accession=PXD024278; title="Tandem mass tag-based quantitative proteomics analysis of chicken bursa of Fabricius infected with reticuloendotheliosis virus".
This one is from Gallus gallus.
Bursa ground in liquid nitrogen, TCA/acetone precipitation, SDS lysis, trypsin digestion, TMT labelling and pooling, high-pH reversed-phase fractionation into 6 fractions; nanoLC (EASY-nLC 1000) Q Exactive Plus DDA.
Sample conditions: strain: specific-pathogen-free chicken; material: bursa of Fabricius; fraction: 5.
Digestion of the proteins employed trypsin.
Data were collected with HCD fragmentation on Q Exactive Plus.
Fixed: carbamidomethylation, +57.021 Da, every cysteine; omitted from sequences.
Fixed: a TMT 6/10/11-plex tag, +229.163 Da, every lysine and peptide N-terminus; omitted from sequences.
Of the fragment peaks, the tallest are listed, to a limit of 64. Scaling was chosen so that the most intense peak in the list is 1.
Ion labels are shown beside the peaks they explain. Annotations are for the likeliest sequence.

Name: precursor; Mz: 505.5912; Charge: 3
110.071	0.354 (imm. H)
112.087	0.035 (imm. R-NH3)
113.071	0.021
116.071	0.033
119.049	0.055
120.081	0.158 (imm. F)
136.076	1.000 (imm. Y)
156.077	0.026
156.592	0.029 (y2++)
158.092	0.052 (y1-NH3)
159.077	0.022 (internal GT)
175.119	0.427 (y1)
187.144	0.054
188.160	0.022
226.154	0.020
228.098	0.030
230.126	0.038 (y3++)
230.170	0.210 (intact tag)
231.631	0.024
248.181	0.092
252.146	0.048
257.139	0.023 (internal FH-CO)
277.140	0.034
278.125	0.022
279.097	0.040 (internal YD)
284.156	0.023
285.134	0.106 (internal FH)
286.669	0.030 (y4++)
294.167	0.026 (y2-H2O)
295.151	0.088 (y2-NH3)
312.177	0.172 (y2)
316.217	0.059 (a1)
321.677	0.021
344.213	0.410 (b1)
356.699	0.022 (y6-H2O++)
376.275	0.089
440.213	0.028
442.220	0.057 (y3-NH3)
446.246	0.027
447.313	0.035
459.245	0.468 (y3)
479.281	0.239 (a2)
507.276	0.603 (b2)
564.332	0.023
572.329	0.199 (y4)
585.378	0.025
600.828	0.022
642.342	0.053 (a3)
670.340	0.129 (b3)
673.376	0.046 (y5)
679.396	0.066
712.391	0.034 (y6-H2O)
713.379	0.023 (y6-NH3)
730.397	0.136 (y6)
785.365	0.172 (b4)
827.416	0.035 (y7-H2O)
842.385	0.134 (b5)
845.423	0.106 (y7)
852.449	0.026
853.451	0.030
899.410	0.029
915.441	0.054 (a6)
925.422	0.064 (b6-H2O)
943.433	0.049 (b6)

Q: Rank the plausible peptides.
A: NYYDGTIFHR
Est. probability: 99%

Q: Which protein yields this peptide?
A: RING-type E3 ubiquitin-protein ligase PPIL2 (RCJMB04_18c10, Q5ZJH3), residues 314 to 323; it is shared, with other genes numbering 1.